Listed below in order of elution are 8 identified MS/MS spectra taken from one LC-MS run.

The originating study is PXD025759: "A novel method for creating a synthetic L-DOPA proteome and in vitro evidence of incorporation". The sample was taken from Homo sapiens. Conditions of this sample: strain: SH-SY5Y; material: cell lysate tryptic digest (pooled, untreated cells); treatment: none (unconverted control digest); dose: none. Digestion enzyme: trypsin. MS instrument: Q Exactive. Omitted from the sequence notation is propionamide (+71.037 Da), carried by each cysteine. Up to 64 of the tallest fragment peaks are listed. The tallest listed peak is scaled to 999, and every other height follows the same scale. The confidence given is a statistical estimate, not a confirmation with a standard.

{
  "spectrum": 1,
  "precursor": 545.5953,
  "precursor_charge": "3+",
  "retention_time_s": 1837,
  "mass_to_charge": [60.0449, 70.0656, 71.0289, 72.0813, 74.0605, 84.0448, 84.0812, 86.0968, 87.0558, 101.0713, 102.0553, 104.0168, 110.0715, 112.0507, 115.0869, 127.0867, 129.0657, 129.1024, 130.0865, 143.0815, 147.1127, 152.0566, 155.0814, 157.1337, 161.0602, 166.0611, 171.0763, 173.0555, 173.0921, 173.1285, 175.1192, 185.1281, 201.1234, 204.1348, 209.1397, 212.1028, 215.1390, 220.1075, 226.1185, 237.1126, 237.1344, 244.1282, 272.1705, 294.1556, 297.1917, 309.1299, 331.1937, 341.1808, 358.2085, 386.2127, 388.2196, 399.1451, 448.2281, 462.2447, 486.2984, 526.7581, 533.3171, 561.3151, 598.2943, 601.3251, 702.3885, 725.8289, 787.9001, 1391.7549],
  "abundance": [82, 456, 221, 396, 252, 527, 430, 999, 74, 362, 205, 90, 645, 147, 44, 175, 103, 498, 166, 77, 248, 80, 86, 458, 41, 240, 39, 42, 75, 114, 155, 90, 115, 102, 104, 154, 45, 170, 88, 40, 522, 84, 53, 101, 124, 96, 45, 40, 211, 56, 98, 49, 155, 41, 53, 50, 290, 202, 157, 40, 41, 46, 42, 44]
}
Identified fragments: 175.1192 -> y1 | 272.1705 -> y2 | 386.2127 -> y3 | 598.2943 -> y5 | 526.7581 -> y9²⁺ | 725.8289 -> y12²⁺ | 185.1281 -> b2 | 157.1337 -> a2 | 341.1808 -> internal PDK | 399.1451 -> internal SCH | 60.0449 -> imm(S) | 70.0656 -> imm(P) | 84.0812 -> imm(K-NH3) | 86.0968 -> imm(L/I) | 87.0558 -> imm(N) | 110.0715 -> imm(H)
Top candidate: ALSCHPDKNPDNPR (probable, 90%)
Cleavages seen: 6 of 13

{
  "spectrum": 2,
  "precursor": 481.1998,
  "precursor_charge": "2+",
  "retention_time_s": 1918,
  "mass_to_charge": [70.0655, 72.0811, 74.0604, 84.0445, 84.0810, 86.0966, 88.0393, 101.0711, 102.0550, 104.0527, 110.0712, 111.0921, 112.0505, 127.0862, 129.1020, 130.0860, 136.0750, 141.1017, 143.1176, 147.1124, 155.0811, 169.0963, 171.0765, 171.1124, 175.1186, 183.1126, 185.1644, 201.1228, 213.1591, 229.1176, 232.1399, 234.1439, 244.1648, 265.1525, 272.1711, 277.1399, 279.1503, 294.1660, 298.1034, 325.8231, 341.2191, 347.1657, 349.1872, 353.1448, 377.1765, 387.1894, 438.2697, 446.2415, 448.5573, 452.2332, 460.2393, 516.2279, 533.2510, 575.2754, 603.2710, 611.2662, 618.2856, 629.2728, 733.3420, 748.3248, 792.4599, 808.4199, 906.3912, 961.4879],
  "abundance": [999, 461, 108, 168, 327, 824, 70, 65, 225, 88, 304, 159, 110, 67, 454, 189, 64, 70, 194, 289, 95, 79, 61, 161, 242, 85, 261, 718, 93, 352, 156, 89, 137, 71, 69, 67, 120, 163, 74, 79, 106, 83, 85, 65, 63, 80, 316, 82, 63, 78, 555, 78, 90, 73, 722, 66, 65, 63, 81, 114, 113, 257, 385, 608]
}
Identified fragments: 147.1124 -> y1 | 533.2510 -> y4 | 298.1034 -> b3 | 129.1020 -> y1-H2O | 130.0860 -> y1-NH3 | 387.1894 -> y3-H2O | 516.2279 -> y4-NH3 | 84.0445 -> a1 | 155.0811 -> a2 | 84.0810 -> imm(K-NH3) | 88.0393 -> imm(D) | 101.0711 -> imm(Q) | 102.0550 -> imm(E) | 104.0527 -> imm(M)
Top candidate: (-17.03)-QADMQEEK (probable, 90%)
Cleavages seen: 3 of 7

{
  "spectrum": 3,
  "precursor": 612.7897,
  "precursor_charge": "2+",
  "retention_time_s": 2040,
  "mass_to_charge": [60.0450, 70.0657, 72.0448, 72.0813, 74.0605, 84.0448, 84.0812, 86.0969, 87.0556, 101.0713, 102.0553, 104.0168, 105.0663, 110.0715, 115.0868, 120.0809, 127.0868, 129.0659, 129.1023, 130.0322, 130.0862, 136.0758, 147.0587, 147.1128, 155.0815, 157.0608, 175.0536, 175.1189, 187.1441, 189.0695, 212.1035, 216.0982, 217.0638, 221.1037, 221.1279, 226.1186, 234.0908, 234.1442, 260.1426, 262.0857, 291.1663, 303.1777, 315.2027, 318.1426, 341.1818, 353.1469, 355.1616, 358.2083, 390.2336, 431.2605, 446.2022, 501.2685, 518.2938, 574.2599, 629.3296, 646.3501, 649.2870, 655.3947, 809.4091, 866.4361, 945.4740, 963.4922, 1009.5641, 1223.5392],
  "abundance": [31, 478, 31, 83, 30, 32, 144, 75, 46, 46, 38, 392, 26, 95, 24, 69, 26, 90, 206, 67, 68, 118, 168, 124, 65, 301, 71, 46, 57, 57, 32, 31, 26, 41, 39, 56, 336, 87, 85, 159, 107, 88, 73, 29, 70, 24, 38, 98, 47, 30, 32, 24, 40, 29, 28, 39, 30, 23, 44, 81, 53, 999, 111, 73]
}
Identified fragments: 147.1128 -> y1 | 234.1442 -> y2 | 291.1663 -> y3 | 390.2336 -> y4 | 518.2938 -> y5 | 646.3501 -> y6 | 809.4091 -> y7 | 866.4361 -> y8 | 963.4922 -> y9 | 262.0857 -> b2 | 129.1023 -> y1-H2O | 130.0862 -> y1-NH3 | 501.2685 -> y5-NH3 | 629.3296 -> y6-NH3 | 945.4740 -> y9-H2O | 147.0587 -> a1 | 234.0908 -> a2 | 127.0868 -> internal PG-CO | 155.0815 -> internal PG | 318.1426 -> internal PGY | 446.2022 -> internal PGYQ | 574.2599 -> internal PGYQQ | 60.0450 -> imm(S) | 70.0657 -> imm(P) | 72.0813 -> imm(V) | 84.0448 -> imm(Q-NH3) | 84.0812 -> imm(K-NH3) | 101.0713 -> imm(Q) | 136.0758 -> imm(Y)
Top candidate: CSPGYQQVGSK (secure, 99%)
Cleavages seen: 9 of 10

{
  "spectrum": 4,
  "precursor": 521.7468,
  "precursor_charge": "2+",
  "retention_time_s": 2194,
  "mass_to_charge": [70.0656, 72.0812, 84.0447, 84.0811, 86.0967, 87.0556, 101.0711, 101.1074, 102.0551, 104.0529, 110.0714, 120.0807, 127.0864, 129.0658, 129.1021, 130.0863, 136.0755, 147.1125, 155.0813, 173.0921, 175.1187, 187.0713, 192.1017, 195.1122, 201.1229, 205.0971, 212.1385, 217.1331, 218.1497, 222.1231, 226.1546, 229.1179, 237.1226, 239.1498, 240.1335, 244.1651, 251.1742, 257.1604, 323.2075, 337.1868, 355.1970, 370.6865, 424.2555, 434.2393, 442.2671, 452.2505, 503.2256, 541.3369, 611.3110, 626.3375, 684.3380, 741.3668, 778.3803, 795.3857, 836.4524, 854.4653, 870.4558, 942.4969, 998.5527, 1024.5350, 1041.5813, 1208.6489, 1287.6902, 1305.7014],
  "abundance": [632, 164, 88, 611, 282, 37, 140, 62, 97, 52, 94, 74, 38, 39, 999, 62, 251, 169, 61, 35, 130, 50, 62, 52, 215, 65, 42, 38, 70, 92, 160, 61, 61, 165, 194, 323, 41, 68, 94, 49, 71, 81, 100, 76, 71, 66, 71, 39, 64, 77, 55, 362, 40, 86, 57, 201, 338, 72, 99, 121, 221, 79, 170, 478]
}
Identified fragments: 147.1125 -> y1 | 218.1497 -> y2 | 778.3803 -> y7 | 129.1021 -> y1-H2O | 130.0863 -> y1-NH3 | 201.1229 -> y2-NH3 | 237.1226 -> a2 | 84.0811 -> imm(K-NH3) | 86.0967 -> imm(L/I) | 101.1074 -> imm(K) | 136.0755 -> imm(Y)
Top candidate: YTGTLDCAK (probable, 90%)
Cleavages seen: 3 of 8

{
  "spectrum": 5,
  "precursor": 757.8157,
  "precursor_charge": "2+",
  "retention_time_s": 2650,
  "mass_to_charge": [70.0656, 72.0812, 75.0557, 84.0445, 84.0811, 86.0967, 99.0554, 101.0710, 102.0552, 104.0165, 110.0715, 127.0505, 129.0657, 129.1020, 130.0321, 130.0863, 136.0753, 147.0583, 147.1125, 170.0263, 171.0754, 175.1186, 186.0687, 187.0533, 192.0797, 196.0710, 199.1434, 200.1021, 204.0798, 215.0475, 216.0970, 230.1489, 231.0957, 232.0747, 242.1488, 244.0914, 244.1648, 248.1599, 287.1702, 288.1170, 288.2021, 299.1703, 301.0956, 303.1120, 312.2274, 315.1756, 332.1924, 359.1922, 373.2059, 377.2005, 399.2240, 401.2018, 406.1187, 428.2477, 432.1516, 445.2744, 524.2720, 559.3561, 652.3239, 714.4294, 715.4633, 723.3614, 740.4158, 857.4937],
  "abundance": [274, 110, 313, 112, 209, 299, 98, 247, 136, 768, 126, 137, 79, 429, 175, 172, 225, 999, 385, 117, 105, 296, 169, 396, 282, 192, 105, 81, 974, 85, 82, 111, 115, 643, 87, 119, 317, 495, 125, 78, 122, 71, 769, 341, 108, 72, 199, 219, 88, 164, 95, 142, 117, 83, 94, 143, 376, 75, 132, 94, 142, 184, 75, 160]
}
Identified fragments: 147.1125 -> y1 | 248.1599 -> y2 | 377.2005 -> y3 | 524.2720 -> y4 | 652.3239 -> y5 | 723.3614 -> y6 | 232.0747 -> b2 | 406.1187 -> b3 | 129.1020 -> y1-H2O | 130.0863 -> y1-NH3 | 230.1489 -> y2-H2O | 359.1922 -> y3-H2O | 204.0798 -> a2 | 432.1516 -> internal CQE | 84.0445 -> imm(E-H2O) | 84.0811 -> imm(K-NH3) | 101.0710 -> imm(Q) | 102.0552 -> imm(E)
Top candidate: GCCQEEAQFETK (secure, 99%)
Cleavages seen: 8 of 11

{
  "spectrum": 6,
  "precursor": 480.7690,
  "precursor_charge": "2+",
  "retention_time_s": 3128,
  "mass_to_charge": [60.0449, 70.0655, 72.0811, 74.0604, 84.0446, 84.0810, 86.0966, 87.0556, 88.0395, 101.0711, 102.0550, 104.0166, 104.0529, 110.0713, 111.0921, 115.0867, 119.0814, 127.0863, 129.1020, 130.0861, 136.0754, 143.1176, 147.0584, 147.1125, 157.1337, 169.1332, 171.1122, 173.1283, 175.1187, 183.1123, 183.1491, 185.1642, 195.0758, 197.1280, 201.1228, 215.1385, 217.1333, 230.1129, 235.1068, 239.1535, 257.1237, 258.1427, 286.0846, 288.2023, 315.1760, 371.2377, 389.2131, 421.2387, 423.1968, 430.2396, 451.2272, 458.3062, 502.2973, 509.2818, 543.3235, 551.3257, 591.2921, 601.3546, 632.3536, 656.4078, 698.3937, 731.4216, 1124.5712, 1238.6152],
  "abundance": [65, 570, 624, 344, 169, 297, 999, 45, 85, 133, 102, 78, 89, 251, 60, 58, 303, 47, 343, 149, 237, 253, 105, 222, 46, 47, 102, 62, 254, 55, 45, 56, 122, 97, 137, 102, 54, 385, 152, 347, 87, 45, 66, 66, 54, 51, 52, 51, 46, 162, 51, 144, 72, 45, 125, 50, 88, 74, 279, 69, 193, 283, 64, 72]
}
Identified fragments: 175.1187 -> y1 | 288.2023 -> y2 | 458.3062 -> y4 | 632.3536 -> y5 | 731.4216 -> y6 | 430.2396 -> y7²⁺ | 230.1129 -> b2 | 74.0604 -> a1 | 72.0811 -> imm(V) | 84.0446 -> imm(Q-NH3) | 86.0966 -> imm(L/I) | 101.0711 -> imm(Q)
Top candidate: TQVCGILR (secure, 99%)
Cleavages seen: 6 of 7

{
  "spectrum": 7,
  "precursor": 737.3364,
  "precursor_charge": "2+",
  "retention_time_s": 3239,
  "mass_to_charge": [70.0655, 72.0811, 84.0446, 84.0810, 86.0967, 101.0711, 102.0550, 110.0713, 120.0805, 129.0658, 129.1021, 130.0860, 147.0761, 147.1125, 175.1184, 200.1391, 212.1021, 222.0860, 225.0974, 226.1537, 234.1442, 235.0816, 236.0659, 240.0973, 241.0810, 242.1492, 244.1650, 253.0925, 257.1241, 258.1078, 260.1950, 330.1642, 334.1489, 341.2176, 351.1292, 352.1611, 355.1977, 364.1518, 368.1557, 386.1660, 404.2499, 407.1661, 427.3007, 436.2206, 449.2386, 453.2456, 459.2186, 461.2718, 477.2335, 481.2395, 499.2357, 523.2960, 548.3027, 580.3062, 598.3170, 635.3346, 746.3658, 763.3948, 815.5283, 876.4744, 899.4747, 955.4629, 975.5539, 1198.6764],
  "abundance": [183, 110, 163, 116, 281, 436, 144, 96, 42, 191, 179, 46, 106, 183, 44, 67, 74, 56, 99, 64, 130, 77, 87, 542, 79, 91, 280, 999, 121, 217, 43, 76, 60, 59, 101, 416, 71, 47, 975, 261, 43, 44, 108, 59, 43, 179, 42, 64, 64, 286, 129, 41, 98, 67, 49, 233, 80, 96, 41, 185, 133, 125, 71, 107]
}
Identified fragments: 147.1125 -> y1 | 244.1650 -> y2 | 253.0925 -> b2 | 352.1611 -> b3 | 129.1021 -> y1-H2O | 130.0860 -> y1-NH3 | 226.1537 -> y2-H2O | 355.1977 -> y3-H2O | 235.0816 -> b2-H2O | 334.1489 -> b3-H2O | 225.0974 -> a2 | 70.0655 -> imm(P) | 72.0811 -> imm(V) | 84.0446 -> imm(E-H2O) | 84.0810 -> imm(K-NH3) | 86.0967 -> imm(L/I) | 102.0550 -> imm(E) | 110.0713 -> imm(H) | 120.0805 -> imm(F)
Top candidate: DHVFLCEGEEPK (probable, 90%)
Cleavages seen: 4 of 11
Probably mixed in: EQQIVIQSSGGLSK (2+), giving 234.1442 -> y2 | 258.1078 -> b2 | 386.1660 -> b3 | 404.2499 -> y4 | 461.2718 -> y5 | 548.3027 -> y6 | 598.3170 -> b5 | 635.3346 -> y7 | 763.3948 -> y8 | 876.4744 -> y9

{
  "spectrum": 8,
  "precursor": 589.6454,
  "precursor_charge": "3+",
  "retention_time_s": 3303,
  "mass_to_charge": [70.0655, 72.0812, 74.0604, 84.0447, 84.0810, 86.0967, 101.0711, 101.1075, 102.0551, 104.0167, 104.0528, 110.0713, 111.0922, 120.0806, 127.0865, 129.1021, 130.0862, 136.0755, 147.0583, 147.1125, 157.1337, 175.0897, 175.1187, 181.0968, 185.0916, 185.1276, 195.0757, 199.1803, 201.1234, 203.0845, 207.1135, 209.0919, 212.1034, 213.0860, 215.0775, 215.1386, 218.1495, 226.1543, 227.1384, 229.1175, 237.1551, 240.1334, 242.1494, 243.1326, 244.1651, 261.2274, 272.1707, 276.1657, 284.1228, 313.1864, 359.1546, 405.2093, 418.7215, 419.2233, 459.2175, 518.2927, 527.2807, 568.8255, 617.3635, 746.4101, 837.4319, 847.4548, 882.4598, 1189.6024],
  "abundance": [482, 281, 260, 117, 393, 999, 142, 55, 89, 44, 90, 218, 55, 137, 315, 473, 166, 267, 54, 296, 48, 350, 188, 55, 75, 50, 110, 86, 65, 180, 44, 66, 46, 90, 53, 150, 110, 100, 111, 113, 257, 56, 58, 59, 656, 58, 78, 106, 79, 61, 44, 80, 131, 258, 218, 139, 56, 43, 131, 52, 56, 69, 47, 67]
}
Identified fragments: 147.1125 -> y1 | 74.0604 -> y1²⁺ | 218.1495 -> y2 | 1189.6024 -> y10 | 209.0919 -> b2 | 129.1021 -> y1-H2O | 130.0862 -> y1-NH3 | 201.1234 -> y2-NH3 | 84.0447 -> a1 | 181.0968 -> a2 | 313.1864 -> internal KPS | 70.0655 -> imm(P) | 72.0812 -> imm(V) | 84.0810 -> imm(K-NH3) | 86.0967 -> imm(L/I) | 101.0711 -> imm(Q) | 101.1075 -> imm(K) | 110.0713 -> imm(H) | 136.0755 -> imm(Y)
Top candidate: (-17.03)-QPLQKPSHCTIYVAK (probable, 90%)
Cleavages seen: 4 of 14